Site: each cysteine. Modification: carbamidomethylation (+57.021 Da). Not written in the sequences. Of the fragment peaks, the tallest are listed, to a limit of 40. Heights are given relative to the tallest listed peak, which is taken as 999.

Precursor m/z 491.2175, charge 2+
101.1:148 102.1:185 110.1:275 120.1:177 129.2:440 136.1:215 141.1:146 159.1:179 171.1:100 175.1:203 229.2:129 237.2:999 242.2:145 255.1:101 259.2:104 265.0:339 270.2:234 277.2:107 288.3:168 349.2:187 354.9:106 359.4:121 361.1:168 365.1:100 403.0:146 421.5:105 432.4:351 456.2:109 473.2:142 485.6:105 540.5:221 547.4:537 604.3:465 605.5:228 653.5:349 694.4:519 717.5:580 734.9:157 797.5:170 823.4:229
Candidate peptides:
* ASEFDAADR - 0.99
Mods: none
Theoretical neutral mass: 980.4199 Da
Matched intensity: 31%
Neutral mass: 980.420 Da
Order not shown by the fragments: A1-S2, A7-D8
Ion assignments: 120.1 imm F | 141.1 b2-18 | 159.1 b2 | 175.1 y1 | 270.2 b3-18 | 288.3 b3 | 361.1 y3 | 432.4 y4 | 547.4 y5 | 694.4 y6 | 823.4 y7

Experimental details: Species sampled: Deinococcus radiodurans R1 = ATCC 13939 = DSM 20539. Recorded for this sample: strain: R1 (ATCC 13939); material: whole-cell lysate; genotype: wild type; treatment: 8-oxoG-modified RNA bait; medium: TGY; time: harvested at OD600 0.8; extract: RNA affinity pull-down eluate. The digestion used trypsin. Fragmentation | HCD. Fragment m/z values are accurate only to about 0.5.